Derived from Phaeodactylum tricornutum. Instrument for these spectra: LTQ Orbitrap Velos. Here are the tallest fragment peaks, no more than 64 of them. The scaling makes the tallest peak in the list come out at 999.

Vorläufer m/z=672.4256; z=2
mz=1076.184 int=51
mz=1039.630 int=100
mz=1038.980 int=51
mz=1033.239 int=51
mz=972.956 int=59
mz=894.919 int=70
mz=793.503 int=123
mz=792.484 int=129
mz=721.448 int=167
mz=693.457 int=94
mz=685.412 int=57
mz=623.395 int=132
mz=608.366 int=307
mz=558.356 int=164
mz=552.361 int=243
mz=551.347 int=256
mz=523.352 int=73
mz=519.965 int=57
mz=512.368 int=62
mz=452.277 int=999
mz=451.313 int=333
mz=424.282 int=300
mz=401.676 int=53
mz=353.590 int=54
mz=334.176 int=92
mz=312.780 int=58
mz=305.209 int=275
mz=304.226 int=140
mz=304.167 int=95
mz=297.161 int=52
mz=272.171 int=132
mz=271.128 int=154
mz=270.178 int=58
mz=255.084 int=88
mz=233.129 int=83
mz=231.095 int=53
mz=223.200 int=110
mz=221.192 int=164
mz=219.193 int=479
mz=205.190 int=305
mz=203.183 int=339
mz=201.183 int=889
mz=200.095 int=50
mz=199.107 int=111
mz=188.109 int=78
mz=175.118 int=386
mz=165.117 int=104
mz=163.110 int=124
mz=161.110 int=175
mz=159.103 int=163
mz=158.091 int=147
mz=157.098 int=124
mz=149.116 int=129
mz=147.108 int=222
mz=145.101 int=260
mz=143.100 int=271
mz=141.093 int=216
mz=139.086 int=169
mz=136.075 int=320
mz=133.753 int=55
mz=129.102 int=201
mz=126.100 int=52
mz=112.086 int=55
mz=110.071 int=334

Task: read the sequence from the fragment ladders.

Precursor m/z = 672.4256, charge = 2+, neutral mass = 1342.837 Da.

In the y series, reading runs from the C-terminus and begins at water plus a proton (19.018):
y1 451.313: +432.295 = K(+304.21)
y2 552.361: +101.048 = T
y3 623.395: +71.034 = A
y5 793.503: +170.108 = a gap (could be A + V, or G + L/I, in either order)
The gap from the last y ion to the whole peptide (MH+) is 550.34, which corresponds to a gap (could be F + V, after taking off the terminal +304.21, in either order)

b series, N-terminal residue first, counted from a proton (1.007):
b1 452.277: +451.270 = F with the terminal +304.21
b2 551.347: +99.070 = V
b3 608.366: +57.019 = G
b4 721.448: +113.082 = L/I
b5 792.484: +71.036 = A
From the final b ion to the whole peptide (MH+ minus water): 533.35 = a gap (could be K(+304.21) + T, in either order)

Record: peptide [iTRAQ8plex]-FVGLATK[iTRAQ8plex], matched; mass 1342.843 Da, calculated. The masses do not tell L from I, so that choice is not read from the ladders.

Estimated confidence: 99%
Matched peaks:
mz,ion
270.178,int VGL
305.209,intact tag
424.282,a1
451.313,y1
452.277,b1
523.352,a2
551.347,b2
552.361,y2
608.366,b3
623.395,y3
693.457,a4
721.448,b4
792.484,b5
793.503,y5